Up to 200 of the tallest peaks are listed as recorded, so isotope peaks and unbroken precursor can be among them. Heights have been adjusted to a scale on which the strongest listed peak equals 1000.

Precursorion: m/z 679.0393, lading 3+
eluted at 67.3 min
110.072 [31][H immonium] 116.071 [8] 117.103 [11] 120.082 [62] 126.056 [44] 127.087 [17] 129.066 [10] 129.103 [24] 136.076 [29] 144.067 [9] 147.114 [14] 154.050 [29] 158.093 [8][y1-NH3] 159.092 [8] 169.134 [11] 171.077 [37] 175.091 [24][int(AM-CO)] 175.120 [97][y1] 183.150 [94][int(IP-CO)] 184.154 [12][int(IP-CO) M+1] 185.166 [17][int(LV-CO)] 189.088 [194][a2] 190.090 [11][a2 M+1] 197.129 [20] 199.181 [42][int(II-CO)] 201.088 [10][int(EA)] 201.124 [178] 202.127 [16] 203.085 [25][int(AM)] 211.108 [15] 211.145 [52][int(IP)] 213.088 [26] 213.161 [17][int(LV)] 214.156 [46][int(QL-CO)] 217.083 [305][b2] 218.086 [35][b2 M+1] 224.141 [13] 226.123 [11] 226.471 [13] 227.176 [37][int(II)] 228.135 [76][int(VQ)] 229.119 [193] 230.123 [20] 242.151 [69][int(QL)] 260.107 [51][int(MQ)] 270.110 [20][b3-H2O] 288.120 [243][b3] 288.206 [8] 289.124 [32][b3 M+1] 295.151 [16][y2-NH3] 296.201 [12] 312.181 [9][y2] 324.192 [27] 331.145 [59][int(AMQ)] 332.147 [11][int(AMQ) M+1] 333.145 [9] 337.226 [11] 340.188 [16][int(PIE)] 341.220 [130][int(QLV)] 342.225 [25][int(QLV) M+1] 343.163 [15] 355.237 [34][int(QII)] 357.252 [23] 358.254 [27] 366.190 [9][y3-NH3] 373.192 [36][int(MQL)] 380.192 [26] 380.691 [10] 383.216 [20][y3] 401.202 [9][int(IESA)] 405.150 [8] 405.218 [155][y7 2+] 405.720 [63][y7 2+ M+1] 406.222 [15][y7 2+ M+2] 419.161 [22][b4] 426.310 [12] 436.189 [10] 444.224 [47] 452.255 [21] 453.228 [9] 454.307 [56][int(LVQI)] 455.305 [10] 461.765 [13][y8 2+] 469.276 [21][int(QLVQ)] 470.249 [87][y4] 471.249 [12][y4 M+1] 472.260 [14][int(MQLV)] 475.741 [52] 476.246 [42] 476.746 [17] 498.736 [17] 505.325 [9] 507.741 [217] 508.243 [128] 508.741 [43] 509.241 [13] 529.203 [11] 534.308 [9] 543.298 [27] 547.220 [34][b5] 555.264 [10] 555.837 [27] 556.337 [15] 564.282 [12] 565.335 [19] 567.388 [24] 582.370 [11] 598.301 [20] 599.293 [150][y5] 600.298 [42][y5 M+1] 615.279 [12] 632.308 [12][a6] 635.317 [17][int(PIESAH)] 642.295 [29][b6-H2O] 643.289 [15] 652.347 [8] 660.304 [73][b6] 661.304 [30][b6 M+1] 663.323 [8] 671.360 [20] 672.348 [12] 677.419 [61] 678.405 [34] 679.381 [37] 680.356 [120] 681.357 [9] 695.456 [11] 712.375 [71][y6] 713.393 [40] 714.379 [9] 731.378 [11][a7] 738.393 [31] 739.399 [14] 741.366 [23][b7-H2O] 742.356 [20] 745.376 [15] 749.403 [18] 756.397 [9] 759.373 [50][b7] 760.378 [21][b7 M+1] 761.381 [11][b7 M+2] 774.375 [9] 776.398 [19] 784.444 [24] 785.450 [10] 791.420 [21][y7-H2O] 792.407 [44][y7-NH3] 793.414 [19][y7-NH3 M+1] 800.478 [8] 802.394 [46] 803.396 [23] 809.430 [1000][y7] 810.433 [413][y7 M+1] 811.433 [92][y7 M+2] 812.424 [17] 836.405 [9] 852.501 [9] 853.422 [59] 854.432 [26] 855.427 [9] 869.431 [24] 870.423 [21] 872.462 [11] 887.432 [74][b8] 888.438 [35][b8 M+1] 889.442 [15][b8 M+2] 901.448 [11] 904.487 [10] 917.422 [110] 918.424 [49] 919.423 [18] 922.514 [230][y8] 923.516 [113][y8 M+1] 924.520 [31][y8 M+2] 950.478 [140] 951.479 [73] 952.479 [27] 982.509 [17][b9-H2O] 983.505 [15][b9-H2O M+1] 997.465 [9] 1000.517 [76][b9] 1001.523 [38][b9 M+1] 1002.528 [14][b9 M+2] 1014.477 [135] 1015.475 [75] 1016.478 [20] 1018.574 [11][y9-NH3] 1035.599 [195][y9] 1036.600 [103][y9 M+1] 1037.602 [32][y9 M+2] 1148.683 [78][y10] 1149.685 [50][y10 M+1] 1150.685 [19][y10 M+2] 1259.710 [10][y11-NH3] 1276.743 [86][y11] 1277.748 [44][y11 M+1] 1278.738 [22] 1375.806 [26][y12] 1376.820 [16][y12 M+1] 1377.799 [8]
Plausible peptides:
- SEAMQLVQIIIPIESAHR: 0.99
Chemical formula: C89H151N25O27S
Monoisotopic mass: 2034.0932 Da
Share of listed intensity explained: 64%
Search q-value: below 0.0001
Neutral mass: 2034.096 Da
Order not shown by the fragments: S1-E2

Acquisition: Protein cleavage by trypsin. These are HCD spectra.